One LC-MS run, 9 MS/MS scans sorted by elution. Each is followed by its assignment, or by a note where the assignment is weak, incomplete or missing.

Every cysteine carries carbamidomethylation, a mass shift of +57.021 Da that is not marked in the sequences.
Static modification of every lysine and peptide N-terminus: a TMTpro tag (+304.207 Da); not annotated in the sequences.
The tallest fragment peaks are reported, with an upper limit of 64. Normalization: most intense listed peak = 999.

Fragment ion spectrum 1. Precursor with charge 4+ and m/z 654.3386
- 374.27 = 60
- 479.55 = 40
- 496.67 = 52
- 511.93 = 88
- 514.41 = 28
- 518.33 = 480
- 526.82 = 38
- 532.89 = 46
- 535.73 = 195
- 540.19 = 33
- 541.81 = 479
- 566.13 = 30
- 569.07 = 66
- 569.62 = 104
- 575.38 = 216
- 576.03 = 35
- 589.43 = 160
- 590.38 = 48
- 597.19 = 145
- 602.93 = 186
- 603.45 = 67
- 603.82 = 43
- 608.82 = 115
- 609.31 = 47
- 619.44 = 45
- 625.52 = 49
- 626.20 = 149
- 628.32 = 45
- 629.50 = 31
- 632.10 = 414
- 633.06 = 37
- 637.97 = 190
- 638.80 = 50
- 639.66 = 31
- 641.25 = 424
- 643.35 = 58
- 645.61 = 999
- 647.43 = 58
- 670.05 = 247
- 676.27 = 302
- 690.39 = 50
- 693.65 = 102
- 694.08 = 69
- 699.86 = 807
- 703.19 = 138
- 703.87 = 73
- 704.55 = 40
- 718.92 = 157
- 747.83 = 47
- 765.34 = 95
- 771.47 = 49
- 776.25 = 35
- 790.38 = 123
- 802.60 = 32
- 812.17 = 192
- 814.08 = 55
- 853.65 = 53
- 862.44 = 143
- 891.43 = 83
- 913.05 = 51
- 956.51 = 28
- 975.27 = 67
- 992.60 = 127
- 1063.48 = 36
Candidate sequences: not identified
Precursor neutral mass: 2613.325 Da

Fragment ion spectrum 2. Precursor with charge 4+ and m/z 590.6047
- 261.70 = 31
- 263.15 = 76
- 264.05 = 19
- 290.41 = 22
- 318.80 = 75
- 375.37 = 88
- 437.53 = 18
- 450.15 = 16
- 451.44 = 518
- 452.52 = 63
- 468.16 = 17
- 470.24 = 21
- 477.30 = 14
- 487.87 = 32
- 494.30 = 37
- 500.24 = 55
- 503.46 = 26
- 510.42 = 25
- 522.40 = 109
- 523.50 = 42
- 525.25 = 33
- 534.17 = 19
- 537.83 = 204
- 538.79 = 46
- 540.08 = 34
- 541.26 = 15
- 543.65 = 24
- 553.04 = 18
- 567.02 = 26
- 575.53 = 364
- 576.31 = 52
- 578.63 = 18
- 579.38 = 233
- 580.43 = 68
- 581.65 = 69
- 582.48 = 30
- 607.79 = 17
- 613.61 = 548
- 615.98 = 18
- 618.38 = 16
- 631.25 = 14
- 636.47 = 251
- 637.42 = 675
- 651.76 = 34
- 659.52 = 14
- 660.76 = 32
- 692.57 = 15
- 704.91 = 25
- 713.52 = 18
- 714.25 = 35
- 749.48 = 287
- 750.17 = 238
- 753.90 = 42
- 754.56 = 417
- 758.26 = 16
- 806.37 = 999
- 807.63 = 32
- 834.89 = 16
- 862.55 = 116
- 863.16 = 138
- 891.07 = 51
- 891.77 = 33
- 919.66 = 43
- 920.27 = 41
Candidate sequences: unassigned
Precursor neutral mass: 2358.390 Da

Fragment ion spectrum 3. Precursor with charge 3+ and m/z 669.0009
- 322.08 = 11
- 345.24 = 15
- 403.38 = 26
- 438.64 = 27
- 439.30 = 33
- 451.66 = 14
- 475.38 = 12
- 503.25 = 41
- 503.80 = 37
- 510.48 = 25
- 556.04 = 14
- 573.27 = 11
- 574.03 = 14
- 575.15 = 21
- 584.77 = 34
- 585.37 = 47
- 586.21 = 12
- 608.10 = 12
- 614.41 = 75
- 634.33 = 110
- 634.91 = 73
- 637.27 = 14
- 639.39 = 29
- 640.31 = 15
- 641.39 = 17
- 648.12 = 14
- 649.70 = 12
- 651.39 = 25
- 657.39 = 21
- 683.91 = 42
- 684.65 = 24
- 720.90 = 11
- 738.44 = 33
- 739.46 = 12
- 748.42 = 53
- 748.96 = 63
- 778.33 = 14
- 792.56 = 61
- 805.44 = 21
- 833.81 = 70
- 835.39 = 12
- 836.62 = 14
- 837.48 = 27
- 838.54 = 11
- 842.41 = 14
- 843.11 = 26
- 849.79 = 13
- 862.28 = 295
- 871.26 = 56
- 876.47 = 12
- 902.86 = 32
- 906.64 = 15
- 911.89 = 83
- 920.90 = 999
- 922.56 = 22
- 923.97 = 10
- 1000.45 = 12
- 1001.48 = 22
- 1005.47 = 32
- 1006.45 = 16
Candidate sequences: {"WGEAGAEYVVESTGVF": "good"}
Modified residues: only the fixed ones | Error: +0.4 ppm | Precursor neutral mass: 2003.981 Da | Termini: one end was not made by the enzyme
Marked peaks: 634.33 is b9²⁺; 639.39 is y6; 640.31 is y6 iso1; 683.91 is b10²⁺; 738.44 is y7; 739.46 is y7 iso1; 805.44 is b5; 837.48 is y8; 838.54 is y8 iso1; 862.28 is b14-H2O²⁺; 911.89 is b15-H2O²⁺ or b15-NH3²⁺; 920.90 is b15²⁺; 1005.47 is b7; 1006.45 is b7 iso1

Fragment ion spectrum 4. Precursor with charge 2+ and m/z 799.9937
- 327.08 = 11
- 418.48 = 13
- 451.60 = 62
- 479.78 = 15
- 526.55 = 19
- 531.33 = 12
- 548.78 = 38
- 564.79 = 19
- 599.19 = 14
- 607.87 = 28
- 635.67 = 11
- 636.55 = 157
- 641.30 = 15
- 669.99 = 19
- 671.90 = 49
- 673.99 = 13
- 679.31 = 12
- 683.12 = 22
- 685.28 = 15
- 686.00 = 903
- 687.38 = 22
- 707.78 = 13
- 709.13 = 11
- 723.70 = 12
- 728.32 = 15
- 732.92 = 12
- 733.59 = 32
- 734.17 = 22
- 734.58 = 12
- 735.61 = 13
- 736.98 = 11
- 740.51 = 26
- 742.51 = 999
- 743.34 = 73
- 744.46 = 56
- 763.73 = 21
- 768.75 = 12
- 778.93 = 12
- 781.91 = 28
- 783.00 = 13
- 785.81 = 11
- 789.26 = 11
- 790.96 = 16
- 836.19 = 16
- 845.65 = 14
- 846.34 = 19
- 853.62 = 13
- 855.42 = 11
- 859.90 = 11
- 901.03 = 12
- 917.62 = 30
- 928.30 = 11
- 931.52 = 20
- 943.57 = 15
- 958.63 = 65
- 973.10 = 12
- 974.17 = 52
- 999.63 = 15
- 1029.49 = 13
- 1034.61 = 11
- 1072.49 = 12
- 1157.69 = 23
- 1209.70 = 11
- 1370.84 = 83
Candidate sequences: {"LLGGVTIAQGGVLP": "good"}
Modified residues: only the fixed ones | Error: +0.0 ppm | Precursor neutral mass: 1597.973 Da | Termini: one end was not made by the enzyme
Marked peaks: 636.55 is b11²⁺; 958.63 is b7; 1157.69 is b9; 1370.84 is b12

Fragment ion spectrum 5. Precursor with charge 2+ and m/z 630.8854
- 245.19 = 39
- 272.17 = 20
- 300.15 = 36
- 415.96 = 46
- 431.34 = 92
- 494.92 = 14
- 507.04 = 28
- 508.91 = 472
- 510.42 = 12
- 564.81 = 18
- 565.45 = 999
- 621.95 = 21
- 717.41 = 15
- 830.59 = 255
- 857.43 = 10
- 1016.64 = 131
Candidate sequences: {"VNQAIWLL": "firm"}
Modified residues: only the fixed ones | Error: -0.0 ppm | Species: Mus musculus | Precursor neutral mass: 1259.756 Da | Termini: one end was not made by the enzyme
Marked peaks: 245.19 is y2; 431.34 is y3; 621.95 is prec-H2O²⁺; 717.41 is b4; 830.59 is b5; 1016.64 is b6

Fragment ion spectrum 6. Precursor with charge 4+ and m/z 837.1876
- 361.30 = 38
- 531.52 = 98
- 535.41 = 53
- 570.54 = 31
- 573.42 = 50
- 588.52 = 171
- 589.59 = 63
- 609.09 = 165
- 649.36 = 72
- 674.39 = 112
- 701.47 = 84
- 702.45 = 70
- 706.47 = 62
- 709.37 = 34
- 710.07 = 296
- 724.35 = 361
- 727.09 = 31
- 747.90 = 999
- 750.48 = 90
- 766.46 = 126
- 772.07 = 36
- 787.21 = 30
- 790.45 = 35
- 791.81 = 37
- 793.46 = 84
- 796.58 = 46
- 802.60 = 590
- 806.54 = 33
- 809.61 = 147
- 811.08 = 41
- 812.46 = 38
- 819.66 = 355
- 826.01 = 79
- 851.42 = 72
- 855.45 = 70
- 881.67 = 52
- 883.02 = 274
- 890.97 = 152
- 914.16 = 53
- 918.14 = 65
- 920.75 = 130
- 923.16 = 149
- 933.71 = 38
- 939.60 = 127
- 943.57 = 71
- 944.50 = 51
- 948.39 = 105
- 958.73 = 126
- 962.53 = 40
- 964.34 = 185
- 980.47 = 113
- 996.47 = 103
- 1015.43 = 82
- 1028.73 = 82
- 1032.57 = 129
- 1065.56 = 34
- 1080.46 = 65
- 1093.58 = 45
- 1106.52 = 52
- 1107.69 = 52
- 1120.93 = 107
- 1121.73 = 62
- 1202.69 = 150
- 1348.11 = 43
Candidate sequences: {"QPLDEEMKEAFQNAYLELGGLGER": "firm"}
Modified residues: only the fixed ones | Error: +0.2 ppm | Species: Mus musculus | Precursor neutral mass: 3344.721 Da | Termini: one end was not made by the enzyme
Marked peaks: 361.30 is y3; 531.52 is y5; 588.52 is y6; 589.59 is y6 iso1; 701.47 is y7; 790.45 is b8²⁺; 812.46 is y8-H2O; 819.66 is y15²⁺; 890.97 is b10²⁺; 939.60 is y22³⁺; 943.57 is y9; 944.50 is y9 iso1; 964.34 is b11²⁺; 1106.52 is y10; 1120.93 is b14²⁺

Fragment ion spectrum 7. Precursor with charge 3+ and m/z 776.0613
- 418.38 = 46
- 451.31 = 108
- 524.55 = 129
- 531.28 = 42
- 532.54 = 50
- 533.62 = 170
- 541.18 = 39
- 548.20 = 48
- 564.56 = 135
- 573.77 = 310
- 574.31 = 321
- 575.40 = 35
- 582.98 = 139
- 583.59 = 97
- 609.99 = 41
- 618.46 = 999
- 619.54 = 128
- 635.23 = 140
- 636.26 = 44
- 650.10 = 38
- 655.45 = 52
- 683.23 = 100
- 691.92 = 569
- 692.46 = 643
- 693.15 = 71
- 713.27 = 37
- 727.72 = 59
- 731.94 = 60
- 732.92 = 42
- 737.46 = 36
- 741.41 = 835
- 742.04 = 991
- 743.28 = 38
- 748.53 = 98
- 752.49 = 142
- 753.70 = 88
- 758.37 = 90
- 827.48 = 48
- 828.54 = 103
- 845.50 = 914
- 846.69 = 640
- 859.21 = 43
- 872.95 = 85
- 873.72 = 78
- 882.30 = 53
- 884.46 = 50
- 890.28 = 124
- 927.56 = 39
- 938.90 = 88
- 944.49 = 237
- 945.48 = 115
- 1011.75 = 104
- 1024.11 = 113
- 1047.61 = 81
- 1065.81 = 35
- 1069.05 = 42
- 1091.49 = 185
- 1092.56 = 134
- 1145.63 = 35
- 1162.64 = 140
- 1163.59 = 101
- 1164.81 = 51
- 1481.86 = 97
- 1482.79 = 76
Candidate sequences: {"IGYNPDTVAFVPISGWNGD": "firm"}
Modified residues: only the fixed ones | Error: +0.8 ppm | Species: Mus musculus | Precursor neutral mass: 2325.162 Da | Termini: one end was not made by the enzyme
Marked peaks: 418.38 is b1; 531.28 is y5-NH3; 533.62 is b7²⁺; 548.20 is y5; 582.98 is b8²⁺; 618.46 is b9²⁺; 635.23 is y6; 636.26 is y6 iso1; 691.92 is b10²⁺; 741.41 is b11²⁺; 748.53 is y7; 752.49 is b4; 827.48 is y8-H2O; 828.54 is y8-NH3; 845.50 is y8; 890.28 is b14²⁺; 927.56 is y9-NH3; 944.49 is y9; 945.48 is y9 iso1; 1011.75 is b16²⁺; 1047.61 is b7-H2O; 1091.49 is y10; 1092.56 is y10 iso1; 1145.63 is y11-NH3; 1162.64 is y11; 1163.59 is y11 iso1; 1481.86 is b11; 1482.79 is b11 iso1

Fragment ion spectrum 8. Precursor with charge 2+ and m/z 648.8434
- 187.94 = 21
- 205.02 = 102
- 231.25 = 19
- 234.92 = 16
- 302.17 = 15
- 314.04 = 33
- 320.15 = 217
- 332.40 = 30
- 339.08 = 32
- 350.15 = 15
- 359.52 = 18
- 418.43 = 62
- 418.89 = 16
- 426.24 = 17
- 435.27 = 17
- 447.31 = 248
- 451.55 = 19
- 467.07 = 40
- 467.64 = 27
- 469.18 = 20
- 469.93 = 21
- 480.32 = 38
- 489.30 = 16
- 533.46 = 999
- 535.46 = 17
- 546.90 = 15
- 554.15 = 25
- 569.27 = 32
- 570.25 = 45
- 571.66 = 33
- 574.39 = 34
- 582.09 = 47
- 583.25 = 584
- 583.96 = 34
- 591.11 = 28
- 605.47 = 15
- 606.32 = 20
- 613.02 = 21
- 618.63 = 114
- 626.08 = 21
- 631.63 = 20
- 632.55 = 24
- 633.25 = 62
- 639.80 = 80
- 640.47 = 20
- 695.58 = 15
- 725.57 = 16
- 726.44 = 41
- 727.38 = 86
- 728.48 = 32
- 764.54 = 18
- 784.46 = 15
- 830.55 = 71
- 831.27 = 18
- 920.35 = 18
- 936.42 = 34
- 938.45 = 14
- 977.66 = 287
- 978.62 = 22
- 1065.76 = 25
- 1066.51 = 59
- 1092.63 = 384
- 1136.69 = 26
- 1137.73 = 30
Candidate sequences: {"IDIPSFDW": "firm"}
Modified residues: only the fixed ones | Error: +0.0 ppm | Species: Mus musculus | Precursor neutral mass: 1295.672 Da | Termini: one end was not made by the enzyme
Marked peaks: 205.02 is y1; 320.15 is y2; 418.43 is b1; 467.07 is y3; 533.46 is b2; 554.15 is y4; 618.63 is a3; 633.25 is y5-H2O; 639.80 is prec-H2O²⁺; 830.55 is b5; 977.66 is b6; 978.62 is b6 iso1; 1092.63 is b7

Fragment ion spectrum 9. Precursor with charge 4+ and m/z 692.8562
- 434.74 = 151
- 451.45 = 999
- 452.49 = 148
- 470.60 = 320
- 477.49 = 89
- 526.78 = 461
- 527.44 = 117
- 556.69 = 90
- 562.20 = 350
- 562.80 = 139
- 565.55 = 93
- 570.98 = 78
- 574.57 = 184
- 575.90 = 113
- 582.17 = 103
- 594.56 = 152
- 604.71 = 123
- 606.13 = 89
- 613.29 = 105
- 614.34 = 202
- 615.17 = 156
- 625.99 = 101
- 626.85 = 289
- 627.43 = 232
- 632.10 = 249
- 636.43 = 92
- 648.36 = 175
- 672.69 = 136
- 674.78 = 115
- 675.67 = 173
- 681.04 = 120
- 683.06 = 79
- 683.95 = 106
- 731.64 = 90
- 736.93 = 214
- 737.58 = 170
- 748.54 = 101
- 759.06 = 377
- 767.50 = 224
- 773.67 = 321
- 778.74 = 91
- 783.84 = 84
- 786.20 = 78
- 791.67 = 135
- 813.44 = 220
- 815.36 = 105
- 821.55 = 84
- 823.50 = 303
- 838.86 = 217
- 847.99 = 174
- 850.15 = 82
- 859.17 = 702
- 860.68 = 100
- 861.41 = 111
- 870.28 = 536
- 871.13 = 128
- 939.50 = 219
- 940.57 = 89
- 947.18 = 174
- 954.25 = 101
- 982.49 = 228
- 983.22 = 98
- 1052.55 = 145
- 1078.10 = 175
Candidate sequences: {"TAFDEAIAELDTLN[Deamidated]EESYK": "fair"}
Precursor neutral mass: 2767.396 Da
Marked peaks: 451.45 is y1; 452.49 is y1 iso1; 614.34 is y2; 626.85 is b9²⁺; 759.06 is y10²⁺; 791.67 is b12²⁺; 823.50 is y11²⁺; 847.99 is b13²⁺; 859.17 is y12²⁺; 939.50 is b6; 940.57 is b6 iso1; 1052.55 is b7; 1078.10 is b17²⁺

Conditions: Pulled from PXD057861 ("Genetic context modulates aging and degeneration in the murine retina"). This sample is of Mus musculus origin. Half retinas extracted in methanol:acetonitrile:water, protein pellets resolubilized, reduced, alkylated, trypsin digested, C18 cleaned, TMTpro 16-plex labelled with pooled carrier; nanoLC 180 min on Orbitrap Eclipse with FAIMS, SPS MS3 real-time search, positive mode. Experimental condition: material: retina; mixed conditions: nine mouse strains at 4, 12 and 18 months, both sexes, plus pooled carrier channel. Cleavage enzyme: trypsin. For these measurements the instrument was Orbitrap Eclipse and fragmentation was done by CID. Fragment masses are of low resolution, good to about 0.5 m/z.